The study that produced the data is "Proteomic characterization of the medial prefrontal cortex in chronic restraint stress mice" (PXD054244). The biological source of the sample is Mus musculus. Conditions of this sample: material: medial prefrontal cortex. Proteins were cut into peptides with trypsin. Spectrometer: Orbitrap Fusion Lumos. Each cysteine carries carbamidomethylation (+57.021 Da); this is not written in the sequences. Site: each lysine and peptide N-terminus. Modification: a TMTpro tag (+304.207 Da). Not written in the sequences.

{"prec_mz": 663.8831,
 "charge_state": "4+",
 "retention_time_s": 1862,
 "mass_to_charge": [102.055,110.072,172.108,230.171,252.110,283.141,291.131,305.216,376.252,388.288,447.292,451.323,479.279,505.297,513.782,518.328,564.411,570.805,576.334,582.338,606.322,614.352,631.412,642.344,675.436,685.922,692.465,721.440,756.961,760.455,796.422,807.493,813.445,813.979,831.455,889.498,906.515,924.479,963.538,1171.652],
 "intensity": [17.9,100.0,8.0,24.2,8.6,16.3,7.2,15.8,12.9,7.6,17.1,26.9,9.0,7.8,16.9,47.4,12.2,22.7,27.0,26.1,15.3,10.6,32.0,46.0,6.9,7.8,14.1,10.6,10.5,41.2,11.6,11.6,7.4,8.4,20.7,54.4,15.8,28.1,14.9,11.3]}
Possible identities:
  AAALEEHNAAMKDQLK (confident)
Mods: only the fixed ones; Elemental formula: C97[13C]21H197N25[15N]6O34S; Calculated mass: 2651.4887 Da; Mass error: +5.5 ppm; Protein match: Hamartin (Tsc1, Q9EP53); Protein positions: 723-738; Neutral mass: 2651.503 Da; Stretches of unproven order: M11-K12
Peak identities: 451.32 -> y1 | 564.41 -> y2 | 692.47 -> y3 | 807.49 -> y4 | 685.92 -> y6^2+ | 721.44 -> y7^2+ | 756.96 -> y8^2+ | 813.98 -> y9^2+ | 376.25 -> b1 | 447.29 -> b2 | 518.33 -> b3 | 631.41 -> b4 | 760.46 -> b5 | 889.50 -> b6 | 513.78 -> b7^2+ | 570.81 -> b8^2+ | 606.32 -> b9^2+ | 675.44 -> y3-NH3 | 252.11 -> int HN | 102.06 -> E immonium | 110.07 -> H immonium | 305.22 -> whole tag